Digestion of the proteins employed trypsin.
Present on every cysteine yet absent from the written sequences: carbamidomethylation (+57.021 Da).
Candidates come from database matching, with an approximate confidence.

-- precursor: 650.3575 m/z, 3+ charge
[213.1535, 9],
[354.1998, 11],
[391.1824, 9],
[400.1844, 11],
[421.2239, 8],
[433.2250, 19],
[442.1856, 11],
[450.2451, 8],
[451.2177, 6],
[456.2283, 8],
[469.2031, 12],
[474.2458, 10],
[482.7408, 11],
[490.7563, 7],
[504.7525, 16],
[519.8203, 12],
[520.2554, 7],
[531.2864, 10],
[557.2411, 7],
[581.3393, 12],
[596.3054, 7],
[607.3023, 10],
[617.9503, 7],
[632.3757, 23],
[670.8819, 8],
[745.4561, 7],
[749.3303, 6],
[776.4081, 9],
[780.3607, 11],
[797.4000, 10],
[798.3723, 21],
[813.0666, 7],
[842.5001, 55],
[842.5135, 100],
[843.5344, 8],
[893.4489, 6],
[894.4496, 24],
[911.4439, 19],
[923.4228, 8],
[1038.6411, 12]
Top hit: NKPANADSLPVPLLVCIK (90%)
Mods: only the fixed ones
Theoretical neutral mass: 1948.0816 Da
Precursor error: -15.8 ppm
Explained intensity: 47%
Bonds covered: 7 of 17
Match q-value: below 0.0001
Precursor neutral mass: 1948.051 Da
Stretches of unproven order: N1-A6, D7-S8, L14-K18
Fragment matches:
[213.1535, 9] [?],
[354.1998, 11] [?],
[391.1824, 9] [b8-NH3²⁺],
[400.1844, 11] [?],
[421.2239, 8] [?],
[433.2250, 19] [?],
[442.1856, 11] [?],
[450.2451, 8] [?],
[451.2177, 6] [?],
[456.2283, 8] [b9²⁺],
[469.2031, 12] [internal-PANAD],
[474.2458, 10] [?],
[482.7408, 11] [?],
[490.7563, 7] [?],
[504.7525, 16] [b10²⁺],
[519.8203, 12] [y9²⁺],
[520.2554, 7] [?],
[531.2864, 10] [?],
[557.2411, 7] [?],
[581.3393, 12] [?],
[596.3054, 7] [b6],
[607.3023, 10] [?],
[617.9503, 7] [?],
[632.3757, 23] [y5],
[670.8819, 8] [?],
[745.4561, 7] [y6],
[749.3303, 6] [?],
[776.4081, 9] [?],
[780.3607, 11] [b8-H2O],
[797.4000, 10] [?],
[798.3723, 21] [b8],
[813.0666, 7] [?],
[842.5001, 55] [?],
[842.5135, 100] [y7],
[843.5344, 8] [?],
[893.4489, 6] [b9-H2O],
[894.4496, 24] [?],
[911.4439, 19] [b9],
[923.4228, 8] [?],
[1038.6411, 12] [y9]